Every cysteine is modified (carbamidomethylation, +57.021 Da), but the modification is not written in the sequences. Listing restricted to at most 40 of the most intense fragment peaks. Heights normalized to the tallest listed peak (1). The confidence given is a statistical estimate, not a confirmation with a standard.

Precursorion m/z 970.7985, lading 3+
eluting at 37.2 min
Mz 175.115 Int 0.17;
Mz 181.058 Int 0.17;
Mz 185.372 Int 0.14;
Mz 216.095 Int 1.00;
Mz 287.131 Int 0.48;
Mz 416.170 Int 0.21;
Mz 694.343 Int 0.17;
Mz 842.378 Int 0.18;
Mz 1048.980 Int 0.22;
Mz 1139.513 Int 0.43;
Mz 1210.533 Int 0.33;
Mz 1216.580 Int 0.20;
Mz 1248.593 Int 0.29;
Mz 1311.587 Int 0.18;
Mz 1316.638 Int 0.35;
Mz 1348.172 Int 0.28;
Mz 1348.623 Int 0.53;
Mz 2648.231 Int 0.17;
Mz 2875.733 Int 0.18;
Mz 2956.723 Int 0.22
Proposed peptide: SQAETGEIKGHYLNATAGTCEEM[+15.9949]IKR (confidence 30%); else SQAETGEIKGHYLNATAGTCEEM[+15.9949]LKR (confidence 30%)
These differ only by I and L, which have the same mass.
Explained peaks for the leading candidate: 175.115 y1 | 216.095 b2 | 287.131 b3 | 416.170 b4 | 842.378 b16-NH3²⁺ | 1139.513 y9 | 1210.533 y10 | 1311.587 y11

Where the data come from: Organism(s): Arabidopsis thaliana. Enzyme: trypsin. These are HCD spectra acquired on Orbitrap Exploris 480.